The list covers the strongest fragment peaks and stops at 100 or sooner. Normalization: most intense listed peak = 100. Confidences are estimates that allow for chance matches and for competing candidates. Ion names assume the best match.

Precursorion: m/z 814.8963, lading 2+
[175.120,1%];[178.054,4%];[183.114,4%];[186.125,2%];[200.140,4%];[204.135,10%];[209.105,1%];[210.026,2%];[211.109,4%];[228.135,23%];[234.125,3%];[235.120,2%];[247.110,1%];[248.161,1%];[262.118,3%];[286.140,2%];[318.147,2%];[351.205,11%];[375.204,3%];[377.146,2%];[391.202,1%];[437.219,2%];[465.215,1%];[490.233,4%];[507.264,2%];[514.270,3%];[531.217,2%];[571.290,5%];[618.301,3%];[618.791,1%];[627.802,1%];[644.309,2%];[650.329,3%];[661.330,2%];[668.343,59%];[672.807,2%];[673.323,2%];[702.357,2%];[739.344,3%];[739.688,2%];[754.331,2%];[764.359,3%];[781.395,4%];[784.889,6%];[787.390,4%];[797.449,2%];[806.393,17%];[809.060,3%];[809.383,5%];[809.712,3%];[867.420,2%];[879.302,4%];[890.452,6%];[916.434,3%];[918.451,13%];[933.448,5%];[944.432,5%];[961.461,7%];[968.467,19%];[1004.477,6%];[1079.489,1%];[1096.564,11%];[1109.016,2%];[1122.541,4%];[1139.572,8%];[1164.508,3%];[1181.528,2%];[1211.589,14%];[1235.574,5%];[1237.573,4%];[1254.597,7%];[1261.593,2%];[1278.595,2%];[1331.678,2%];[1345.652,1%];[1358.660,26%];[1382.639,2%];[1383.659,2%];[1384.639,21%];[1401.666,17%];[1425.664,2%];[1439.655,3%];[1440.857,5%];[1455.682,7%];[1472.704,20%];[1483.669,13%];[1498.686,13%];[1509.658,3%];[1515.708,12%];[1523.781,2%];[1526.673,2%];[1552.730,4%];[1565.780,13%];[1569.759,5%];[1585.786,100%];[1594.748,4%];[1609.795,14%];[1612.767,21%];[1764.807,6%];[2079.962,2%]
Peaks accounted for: 204.14 is y2, 351.21 is y3, 514.27 is y4, 571.29 is y5, 668.34 is y6, 968.47 is y8, 1139.57 is y9, 1254.60 is y10, 627.80 is y10++, 1401.67 is y11, 1515.71 is y12, 228.14 is b2, 375.20 is b3, 490.23 is b4, 661.33 is b5, 961.46 is b7, 1278.60 is b10, 1425.66 is b11, 186.13 is y2-H2O, 1122.54 is y9-NH3, 1237.57 is y10-NH3, 618.79 is y10-H2O++, 1383.66 is y11-H2O, 1384.64 is y11-NH3, 1498.69 is y12-NH3, 211.11 is b2-NH3, 644.31 is b5-NH3, 944.43 is b7-NH3, 200.14 is a2, 806.39 is prec-NH3++, 318.15 is int. PGY, 377.15 is int. NFD, 465.22 is int. PGYF
Ranking: {"INFDK(+43.01)YHPGYFGK": "90%"}
Elemental formula: C78H105N19O20
Monoisotopic mass: 1627.7783 Da
Precursor mass error: -0.2 ppm
From protein: Large ribosomal subunit protein uL15 (RPL27A, P46776)
Species: Homo sapiens
Neutral mass: 1627.778 Da
Residues whose order the peaks leave open: Y6-H7, G12-K13

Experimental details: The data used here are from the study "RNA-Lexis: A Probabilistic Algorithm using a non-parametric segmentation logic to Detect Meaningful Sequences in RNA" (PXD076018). Sample origin: Homo sapiens. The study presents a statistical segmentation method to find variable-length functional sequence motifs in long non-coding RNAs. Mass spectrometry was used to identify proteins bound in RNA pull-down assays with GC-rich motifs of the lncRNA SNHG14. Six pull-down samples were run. Protease used: trypsin. Which instrument? Orbitrap Exploris 480. The peak lists were processed by MaxQuant, which moves fragments of known charge to their 1+ m/z.